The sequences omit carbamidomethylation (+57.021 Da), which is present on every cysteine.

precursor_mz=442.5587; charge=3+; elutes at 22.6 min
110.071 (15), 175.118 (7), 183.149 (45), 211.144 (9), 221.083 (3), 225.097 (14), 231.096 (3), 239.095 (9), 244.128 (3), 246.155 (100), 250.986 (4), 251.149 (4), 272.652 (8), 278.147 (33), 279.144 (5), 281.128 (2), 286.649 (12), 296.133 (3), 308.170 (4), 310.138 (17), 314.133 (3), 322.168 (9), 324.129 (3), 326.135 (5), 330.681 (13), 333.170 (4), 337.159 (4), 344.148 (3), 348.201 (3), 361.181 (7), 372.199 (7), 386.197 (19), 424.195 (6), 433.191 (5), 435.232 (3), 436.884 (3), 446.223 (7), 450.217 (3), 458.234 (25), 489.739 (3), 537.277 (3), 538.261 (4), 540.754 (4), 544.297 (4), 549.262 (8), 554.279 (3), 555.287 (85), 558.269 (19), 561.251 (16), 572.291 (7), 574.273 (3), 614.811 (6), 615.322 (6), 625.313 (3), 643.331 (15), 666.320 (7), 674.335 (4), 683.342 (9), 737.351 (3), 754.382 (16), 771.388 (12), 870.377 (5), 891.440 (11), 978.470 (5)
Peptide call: PIHSHAQPPDAR, probability 99%
Modifications: none
Species: Homo sapiens
Stretches of unproven order: none
Peaks accounted for:
110.071  immonium H
175.118  y(1)
183.149  a(2)
211.144  b(2)
225.097  internal HS
246.155  y(2)
251.149  internal IH
278.147  y(5)²⁺
286.649  b(5)²⁺
296.133  internal SHA
310.138  internal PPD
322.168  b(6)²⁺
333.170  y(6)-H2O²⁺
337.159  internal HAQ
348.201  b(3)
361.181  y(3)
386.197  b(7)²⁺
424.195  internal SHAQ
433.191  internal HSHA
435.232  b(4)
436.884  prec-NH3³⁺
446.223  y(8)²⁺
458.234  y(4)
489.739  y(9)²⁺
537.277  y(5)-H2O
538.261  y(5)-NH3
544.297  a(5)
549.262  y(10)-H2O²⁺
554.279  b(5)-H2O
555.287  y(5)
558.269  y(10)²⁺
572.291  b(5)
614.811  y(11)²⁺
625.313  b(6)-H2O
643.331  b(6)
666.320  y(6)-NH3
683.342  y(6)
737.351  y(7)-NH3
754.382  y(7)
771.388  b(7)
891.440  y(8)
978.470  y(9)

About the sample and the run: The sample was obtained from Homo sapiens. Spectra were acquired by HCD fragmentation.